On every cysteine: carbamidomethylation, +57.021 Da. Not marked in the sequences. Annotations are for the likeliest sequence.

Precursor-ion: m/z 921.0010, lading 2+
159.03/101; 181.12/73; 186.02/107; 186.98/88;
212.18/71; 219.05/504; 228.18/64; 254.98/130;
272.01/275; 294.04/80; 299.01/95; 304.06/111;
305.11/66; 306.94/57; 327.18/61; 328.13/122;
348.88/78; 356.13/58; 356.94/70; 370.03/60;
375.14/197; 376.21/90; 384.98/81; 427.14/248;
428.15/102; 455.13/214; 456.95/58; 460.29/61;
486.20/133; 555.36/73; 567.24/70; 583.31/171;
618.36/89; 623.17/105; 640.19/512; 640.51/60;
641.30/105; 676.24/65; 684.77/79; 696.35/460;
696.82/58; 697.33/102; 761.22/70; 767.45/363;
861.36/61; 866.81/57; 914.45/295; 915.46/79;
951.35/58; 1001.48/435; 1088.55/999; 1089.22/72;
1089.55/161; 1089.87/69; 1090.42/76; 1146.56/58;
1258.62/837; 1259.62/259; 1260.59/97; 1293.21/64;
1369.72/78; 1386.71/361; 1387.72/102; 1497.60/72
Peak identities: 272.01 -> y(2); 384.98 -> y(3); 486.20 -> y(4); 696.35 -> y(6); 767.45 -> y(7); 914.45 -> y(8); 1001.48 -> y(9); 1088.55 -> y(10); 1258.62 -> y(12); 1386.71 -> y(13); 356.13 -> b(3); 455.13 -> b(4); 583.31 -> b(5); 640.19 -> b(6); 254.98 -> y(2)-NH3; 1369.72 -> y(13)-NH3; 684.77 -> y(13)-H2O++; 623.17 -> b(6)-NH3; 181.12 -> a(2); 328.13 -> a(3); 427.14 -> a(4); 915.46 -> y(8) iso1; 1259.62 -> y(12) iso1; 1387.72 -> y(13) iso1
Candidate: (-17.03)-QPFVQGLSSFAPITLPR
Estimated probability: 0.99
Close rivals: -
Mods: cyclisation to pyroglutamate on the N-terminus | Theoretical neutral mass: 1839.9883 Da | Error: -0.5 ppm | Bond coverage: 12 of 16 | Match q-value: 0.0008 | Measured neutral mass: 1839.987 Da | Stretches of unproven order: Q1-F3, P12-I13, P16-R17

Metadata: The sample was digested using trypsin. Ion dissociation was performed by HCD. Expect fragment mass errors of up to 0.5 m/z.